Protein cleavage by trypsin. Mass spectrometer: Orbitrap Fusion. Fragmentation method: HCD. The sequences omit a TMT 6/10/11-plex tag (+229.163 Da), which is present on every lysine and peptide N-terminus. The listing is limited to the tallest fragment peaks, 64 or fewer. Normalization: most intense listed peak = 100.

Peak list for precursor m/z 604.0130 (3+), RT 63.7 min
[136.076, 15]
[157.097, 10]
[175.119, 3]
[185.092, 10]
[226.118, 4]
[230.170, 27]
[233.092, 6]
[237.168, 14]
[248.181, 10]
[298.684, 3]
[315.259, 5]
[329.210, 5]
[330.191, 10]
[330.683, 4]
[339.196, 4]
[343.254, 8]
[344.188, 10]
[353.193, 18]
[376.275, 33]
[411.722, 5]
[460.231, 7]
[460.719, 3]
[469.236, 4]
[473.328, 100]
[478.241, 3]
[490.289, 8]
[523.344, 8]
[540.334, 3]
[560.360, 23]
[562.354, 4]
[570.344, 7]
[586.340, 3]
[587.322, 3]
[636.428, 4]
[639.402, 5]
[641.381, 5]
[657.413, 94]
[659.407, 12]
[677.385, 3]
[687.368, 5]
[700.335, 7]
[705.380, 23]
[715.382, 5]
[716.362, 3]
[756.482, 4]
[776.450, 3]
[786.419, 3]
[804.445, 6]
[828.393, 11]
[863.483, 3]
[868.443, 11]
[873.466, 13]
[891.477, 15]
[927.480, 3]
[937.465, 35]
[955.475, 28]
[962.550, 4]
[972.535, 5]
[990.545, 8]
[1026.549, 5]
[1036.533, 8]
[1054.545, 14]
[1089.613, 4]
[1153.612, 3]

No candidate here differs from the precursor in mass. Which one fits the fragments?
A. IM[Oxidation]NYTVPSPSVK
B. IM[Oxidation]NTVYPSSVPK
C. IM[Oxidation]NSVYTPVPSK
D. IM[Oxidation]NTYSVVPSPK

Answer D: IM[Oxidation]NTYSVVPSPK.

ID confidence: 99%
Ions assigned: 473.328 [y2] | 657.413 [y4] | 937.465 [b6-H2O] | 376.275 [y1] | 955.475 [b6] | 230.170 [intact tag] | 705.380 [b4] | 560.360 [y3] | 891.477 [b6-CH4SO] | 136.076 [immonium Y] | 1054.545 [b7] | 237.168 [y2++] | 868.443 [b5] | 157.097 [internal PS-CO] | 185.092 [internal PS] | 343.254 [b1] | 990.545 [b7-CH4SO] | 490.289 [b2] | 1036.533 [b7-H2O] | 804.445 [b5-CH4SO] | 687.368 [b4-H2O] | 329.210 [y4++] | 639.402 [y4-H2O] | 641.381 [b4-CH4SO] | 315.259 [a1] | 1026.549 [a7] | 756.482 [y5] | 1089.613 [b8-CH4SO] | 1153.612 [b8] | 540.334 [b3-CH4SO] | 927.480 [a6] | 677.385 [a4]